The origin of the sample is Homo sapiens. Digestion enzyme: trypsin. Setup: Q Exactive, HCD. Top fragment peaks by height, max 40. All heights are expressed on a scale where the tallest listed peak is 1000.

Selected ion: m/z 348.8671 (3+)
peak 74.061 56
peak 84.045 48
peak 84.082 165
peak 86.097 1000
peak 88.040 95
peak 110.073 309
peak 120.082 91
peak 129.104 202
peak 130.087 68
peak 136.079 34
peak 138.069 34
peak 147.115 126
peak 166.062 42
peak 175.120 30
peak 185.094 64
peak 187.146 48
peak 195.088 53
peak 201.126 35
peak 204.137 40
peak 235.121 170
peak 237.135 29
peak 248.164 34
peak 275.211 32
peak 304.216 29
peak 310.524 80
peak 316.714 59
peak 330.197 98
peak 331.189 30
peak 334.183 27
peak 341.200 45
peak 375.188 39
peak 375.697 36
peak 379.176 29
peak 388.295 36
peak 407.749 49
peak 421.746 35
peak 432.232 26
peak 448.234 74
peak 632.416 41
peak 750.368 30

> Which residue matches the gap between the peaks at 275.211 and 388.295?
The gap amounts to 113.084; the matching residue is leucine or isoleucine (L/I) at residue mass 113.084.

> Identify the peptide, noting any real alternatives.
{"DPEAPFLKK": "95%"}

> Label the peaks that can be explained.
147.115: y1, 74.061: y1^2+, 275.211: y2, 388.295: y3, 632.416: y5, 316.714: y5^2+, 310.524: y8^3+, 129.104: y1-H2O, 130.087: y1-NH3, 407.749: y7-H2O^2+, 88.040: a1, 185.094: a2, 84.045: imm E-H2O, 84.082: imm K-NH3, 86.097: imm L/I, 120.082: imm F